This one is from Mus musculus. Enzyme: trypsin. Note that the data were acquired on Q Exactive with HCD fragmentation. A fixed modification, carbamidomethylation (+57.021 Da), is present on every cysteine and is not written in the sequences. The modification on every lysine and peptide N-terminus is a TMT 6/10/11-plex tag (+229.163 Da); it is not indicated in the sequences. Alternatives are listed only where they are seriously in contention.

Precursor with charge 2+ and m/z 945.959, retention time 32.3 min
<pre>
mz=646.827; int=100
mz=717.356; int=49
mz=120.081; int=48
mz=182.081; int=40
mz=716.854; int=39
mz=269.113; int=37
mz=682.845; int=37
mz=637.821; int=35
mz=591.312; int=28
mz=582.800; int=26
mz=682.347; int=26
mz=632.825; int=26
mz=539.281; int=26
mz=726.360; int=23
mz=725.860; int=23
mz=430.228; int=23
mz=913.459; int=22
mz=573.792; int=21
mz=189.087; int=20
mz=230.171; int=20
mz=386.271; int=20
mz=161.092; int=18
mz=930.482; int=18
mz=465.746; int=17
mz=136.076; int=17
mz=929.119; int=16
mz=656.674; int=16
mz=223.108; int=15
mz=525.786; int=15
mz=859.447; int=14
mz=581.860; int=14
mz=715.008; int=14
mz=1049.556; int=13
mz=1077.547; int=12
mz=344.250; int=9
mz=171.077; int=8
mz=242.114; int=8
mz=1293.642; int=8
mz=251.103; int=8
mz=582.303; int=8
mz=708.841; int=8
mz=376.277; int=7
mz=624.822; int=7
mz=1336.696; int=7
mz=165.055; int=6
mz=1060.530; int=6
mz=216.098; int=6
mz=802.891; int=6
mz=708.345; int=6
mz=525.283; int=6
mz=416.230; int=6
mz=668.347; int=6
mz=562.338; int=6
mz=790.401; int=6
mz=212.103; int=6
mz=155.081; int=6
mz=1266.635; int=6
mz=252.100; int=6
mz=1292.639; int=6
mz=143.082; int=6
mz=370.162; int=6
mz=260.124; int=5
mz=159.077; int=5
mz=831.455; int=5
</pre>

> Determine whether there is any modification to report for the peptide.
Nope.

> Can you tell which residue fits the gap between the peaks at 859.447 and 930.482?
The gap comes to 71.035. The residue that fits is alanine (A), residue mass 71.037.

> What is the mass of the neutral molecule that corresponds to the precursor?
1889.903 Da, found by subtracting 1.00728 from the m/z and multiplying the difference by 2.

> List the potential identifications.
RQESEAFSQASATSY
ID confidence: confident, 99%

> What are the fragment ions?
182.081 = y1 | 269.113 = y2 | 370.162 = y3 | 386.271 = b1 | 859.447 = b5 | 930.482 = b6 | 1077.547 = b7 | 539.281 = b7 2+ | 582.800 = b8 2+ | 1292.639 = b9 | 646.827 = b9 2+ | 682.347 = b10 2+ | 725.860 = b11 2+ | 251.103 = y2-H2O | 913.459 = b6-NH3 | 1060.530 = b7-NH3 | 573.792 = b8-H2O 2+ | 637.821 = b9-H2O 2+ | 716.854 = b11-H2O 2+ | 802.891 = b13-H2O 2+ | 831.455 = a5 | 1049.556 = a7 | 159.077 = int(AS) | 161.092 = int(TS-CO) | 171.077 = int(TS-H2O) | 189.087 = int(TS) | 216.098 = int(SQ) | 242.114 = int(SAT-H2O) | 260.124 = int(SAT) | 120.081 = immonium F | 136.076 = immonium Y | 230.171 = whole tag | 682.845 = b10 2+ M+1 | 717.356 = b11-H2O 2+ M+1 | 726.360 = b11 2+ M+1 | 1293.642 = b9 M+1